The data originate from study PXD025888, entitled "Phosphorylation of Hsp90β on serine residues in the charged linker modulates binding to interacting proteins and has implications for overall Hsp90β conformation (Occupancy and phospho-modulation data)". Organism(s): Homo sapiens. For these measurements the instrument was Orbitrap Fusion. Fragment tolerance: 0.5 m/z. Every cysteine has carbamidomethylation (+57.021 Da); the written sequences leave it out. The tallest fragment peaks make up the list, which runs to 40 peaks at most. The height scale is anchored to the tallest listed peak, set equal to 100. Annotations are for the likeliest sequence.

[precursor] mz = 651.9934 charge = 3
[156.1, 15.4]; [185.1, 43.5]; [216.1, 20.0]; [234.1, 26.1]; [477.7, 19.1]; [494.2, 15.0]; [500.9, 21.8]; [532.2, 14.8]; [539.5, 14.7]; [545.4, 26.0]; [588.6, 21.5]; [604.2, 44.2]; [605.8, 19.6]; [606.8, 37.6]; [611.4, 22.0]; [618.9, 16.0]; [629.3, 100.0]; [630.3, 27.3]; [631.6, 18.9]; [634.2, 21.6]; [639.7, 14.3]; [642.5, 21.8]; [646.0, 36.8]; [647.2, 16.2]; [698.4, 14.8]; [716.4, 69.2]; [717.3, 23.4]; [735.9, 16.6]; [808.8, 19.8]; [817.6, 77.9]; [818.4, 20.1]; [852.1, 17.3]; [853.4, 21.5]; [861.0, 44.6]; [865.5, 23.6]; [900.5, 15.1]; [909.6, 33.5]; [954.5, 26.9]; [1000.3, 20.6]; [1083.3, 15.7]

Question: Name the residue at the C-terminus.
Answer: Arginine [R].

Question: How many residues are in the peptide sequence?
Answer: Number of residues: 17.

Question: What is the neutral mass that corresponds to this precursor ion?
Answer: With 1.00728 as the proton mass, (m/z − 1.00728) × 3 = 1952.958 Da.

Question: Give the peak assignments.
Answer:
185.1	y1
216.1	b2-H2O
234.1	b2
477.7	y8(2+)
500.9	b9(2+)
532.2	y4
545.4	y14(3+)
604.2	y10(2+)
606.8	y16(3+)
629.3	y5
630.3	y5+i
646.0	parent-H2O(3+)
698.4	y6-H2O
716.4	y6
717.3	y6+i
817.6	y14(2+)
852.1	y15-H2O(2+)
853.4	y7
861.0	y15(2+)
900.5	y16-H2O(2+)
909.6	y16(2+)
954.5	y8
1000.3	b9

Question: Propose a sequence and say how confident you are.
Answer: K(+8.01)PSPQDSHDTHSPPHLR(+10.01) [high]

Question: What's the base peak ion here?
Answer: What appears at m/z 629.3 is y5, namely the last 5 residues (PPHLR), charge 1+.

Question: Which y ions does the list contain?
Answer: y1, y4, y5, y6, y7, y8, y10, y14, y15 and y16.

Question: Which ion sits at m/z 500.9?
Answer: m/z: 500.9 | Ion: b9(2+) | Description: the first 9 residues (KPSPQDSHD), charge 2+